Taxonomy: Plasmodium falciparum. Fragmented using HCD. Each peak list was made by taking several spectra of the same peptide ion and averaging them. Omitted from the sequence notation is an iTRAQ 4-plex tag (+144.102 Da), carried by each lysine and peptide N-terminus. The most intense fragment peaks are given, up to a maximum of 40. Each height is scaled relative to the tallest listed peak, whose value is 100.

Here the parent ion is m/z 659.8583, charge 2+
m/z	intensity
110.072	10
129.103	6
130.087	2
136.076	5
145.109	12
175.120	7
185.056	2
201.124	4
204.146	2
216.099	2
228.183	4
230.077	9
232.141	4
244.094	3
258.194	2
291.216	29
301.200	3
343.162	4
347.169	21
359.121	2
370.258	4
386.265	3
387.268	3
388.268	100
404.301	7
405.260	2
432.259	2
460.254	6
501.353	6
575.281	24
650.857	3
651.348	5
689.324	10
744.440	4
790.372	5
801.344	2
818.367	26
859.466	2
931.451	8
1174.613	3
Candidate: SDLDNEIPK
Assignment confidence: 0.99
Elemental formula: C51[13C]6H95N13[15N]2O20 | Explained intensity: 83%
Peak identities: 388.268 (y(2)); 291.216 (y(1)); 818.367 (b(6)); 575.281 (b(4)); 347.169 (b(2)); 145.109 (intact tag); 689.324 (b(5)); 230.077 (DN internal); 931.451 (b(7)); 460.254 (b(3)); 501.353 (y(3)); 790.372 (a(6)); 651.348 (prec-NH3^2); 370.258 (y(2)-H2O); 744.440 (y(5)); 232.141 (b(1)); 343.162 (LDN internal); 650.857 (prec-H2O^2); 244.094 (NE internal); 859.466 (y(6)); 432.259 (a(3)); 204.146 (a(1)); 359.121 (DNE internal); 216.099 (NE-CO internal); 801.344 (b(6)-NH3)